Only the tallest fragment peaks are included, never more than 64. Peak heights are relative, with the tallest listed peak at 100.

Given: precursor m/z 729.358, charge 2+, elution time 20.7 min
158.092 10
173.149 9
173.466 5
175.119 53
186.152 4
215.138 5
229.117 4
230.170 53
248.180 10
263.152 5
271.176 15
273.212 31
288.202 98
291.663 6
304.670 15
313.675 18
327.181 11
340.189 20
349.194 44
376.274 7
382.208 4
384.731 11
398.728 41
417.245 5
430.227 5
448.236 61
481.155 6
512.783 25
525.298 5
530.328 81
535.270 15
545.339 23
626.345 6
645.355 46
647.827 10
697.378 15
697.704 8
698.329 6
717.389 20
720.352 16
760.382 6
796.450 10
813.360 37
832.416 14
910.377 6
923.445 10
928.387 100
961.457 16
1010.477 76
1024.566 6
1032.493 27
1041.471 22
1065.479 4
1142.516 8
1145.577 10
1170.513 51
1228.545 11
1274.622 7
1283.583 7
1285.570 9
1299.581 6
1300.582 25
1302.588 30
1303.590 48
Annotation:
m/z 158.092: y1-NH3
m/z 175.119: y1
m/z 229.117: internal DI
m/z 230.170: whole tag
m/z 271.176: y2-NH3
m/z 288.202: y2
m/z 417.245: y3
m/z 448.236: b1
m/z 481.155: internal SYDD
m/z 530.328: y4
m/z 535.270: b2
m/z 645.355: y5
m/z 698.329: b3
m/z 720.352: prec-H2O²⁺
m/z 760.382: y6
m/z 813.360: b4
m/z 910.377: b5-H2O
m/z 923.445: y7
m/z 928.387: b5
m/z 1010.477: y8
m/z 1041.471: b6
m/z 1142.516: a7
m/z 1170.513: b7
Peptide: [TMT6plex]-W[Dioxidation]SYDDIEIR 90%
Theoretical neutral mass: 1456.7037 Da
Matched intensity: 57%
Backbone bonds with an ion: 8 of 8
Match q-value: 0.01
Source protein: 40S ribosomal protein s5-like protein (CTHT_0015350, G0S1Z0)
Organism: Chaetomium thermophilum
Residues whose order the peaks leave open: none

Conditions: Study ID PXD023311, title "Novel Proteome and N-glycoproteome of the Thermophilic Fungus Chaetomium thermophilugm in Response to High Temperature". In terms of species, the sample is from Thermochaetoides thermophila. The sample: strain: CGMCC 3.17990; material: mycelium; medium: CCM medium; time: 3 days growth; temperature: 30, 50 and 55 °C mixed in one TMT set; fraction: 5. The proteins had been digested by trypsin. MS instrument: Q Exactive Plus | fragmentation: HCD.